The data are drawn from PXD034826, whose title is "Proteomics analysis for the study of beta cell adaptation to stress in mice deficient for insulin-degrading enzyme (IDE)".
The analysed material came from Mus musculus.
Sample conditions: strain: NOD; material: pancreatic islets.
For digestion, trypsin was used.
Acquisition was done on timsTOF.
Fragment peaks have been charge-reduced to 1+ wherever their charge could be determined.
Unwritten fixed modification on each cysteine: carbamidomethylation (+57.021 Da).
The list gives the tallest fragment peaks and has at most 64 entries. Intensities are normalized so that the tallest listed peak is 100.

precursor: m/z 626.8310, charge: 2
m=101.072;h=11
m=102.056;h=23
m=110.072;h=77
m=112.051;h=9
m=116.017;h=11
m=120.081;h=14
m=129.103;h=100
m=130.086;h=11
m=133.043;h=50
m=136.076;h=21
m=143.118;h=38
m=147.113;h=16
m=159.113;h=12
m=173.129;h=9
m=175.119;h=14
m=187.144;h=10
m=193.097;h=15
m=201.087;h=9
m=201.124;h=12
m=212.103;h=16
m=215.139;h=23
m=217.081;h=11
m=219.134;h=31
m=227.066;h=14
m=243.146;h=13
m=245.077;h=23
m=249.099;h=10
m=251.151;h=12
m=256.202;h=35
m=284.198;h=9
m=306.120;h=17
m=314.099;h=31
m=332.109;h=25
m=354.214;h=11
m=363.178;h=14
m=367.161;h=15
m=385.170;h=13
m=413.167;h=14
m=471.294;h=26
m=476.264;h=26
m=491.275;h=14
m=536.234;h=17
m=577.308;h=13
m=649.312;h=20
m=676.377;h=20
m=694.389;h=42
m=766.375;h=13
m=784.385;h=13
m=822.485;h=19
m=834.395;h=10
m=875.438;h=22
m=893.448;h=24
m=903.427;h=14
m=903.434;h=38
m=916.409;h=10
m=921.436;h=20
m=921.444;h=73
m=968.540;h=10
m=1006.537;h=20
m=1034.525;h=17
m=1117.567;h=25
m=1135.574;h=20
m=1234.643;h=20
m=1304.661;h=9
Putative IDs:
#1 EDSVKPGAHLTV: high
Formula: C54H89N15O19
Theoretical neutral mass: 1251.6459 Da
Explained intensity: 51%
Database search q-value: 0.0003
Measured neutral mass: 1251.647 Da
Residues whose order the peaks leave open: E1-D2, P6-A8
Ion assignments:
* 102.056 = a1
* 110.072 = immonium H
* 187.144 = int. LT-28
* 201.124 = y2-18
* 215.139 = int. LT
* 217.081 = a2
* 219.134 = y2
* 227.066 = b2-18
* 245.077 = b2
* 251.151 = int. HL
* 314.099 = b3-18
* 332.109 = b3
* 354.214 = int. KPGA
* 363.178 = int. PGAH
* 413.167 = b4-18
* 476.264 = int. PGAHL
* 577.308 = int. PGAHLT
* 676.377 = y7-18
* 694.389 = y7
* 766.375 = b8-18
* 784.385 = b8
* 822.485 = y8
* 893.448 = a9
* 903.434 = b9-18
* 921.444 = b9
* 1006.537 = a10
* 1034.525 = b10
* 1117.567 = b11-18
* 1135.574 = b11